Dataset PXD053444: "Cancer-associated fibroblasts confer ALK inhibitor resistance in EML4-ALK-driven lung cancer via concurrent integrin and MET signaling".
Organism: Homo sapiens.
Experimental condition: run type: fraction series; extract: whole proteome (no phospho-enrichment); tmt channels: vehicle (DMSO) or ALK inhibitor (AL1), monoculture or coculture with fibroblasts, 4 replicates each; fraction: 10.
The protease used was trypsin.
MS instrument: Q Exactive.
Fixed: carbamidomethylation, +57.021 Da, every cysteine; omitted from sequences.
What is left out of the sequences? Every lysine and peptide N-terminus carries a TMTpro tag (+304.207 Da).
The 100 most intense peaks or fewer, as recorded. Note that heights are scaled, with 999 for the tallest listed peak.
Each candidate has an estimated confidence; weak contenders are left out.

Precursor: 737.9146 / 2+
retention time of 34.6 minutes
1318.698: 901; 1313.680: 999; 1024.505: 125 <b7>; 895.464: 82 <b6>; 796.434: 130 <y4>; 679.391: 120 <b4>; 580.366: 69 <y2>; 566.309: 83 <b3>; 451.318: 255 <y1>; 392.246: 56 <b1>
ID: SSSISEEK [secure]
Chemical formula: C50[13C]14H109N11[15N]4O23
Backbone bonds with an ion: 5 of 7
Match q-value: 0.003
Observed mass: 1473.815 Da
Stretches of unproven order: S5-E6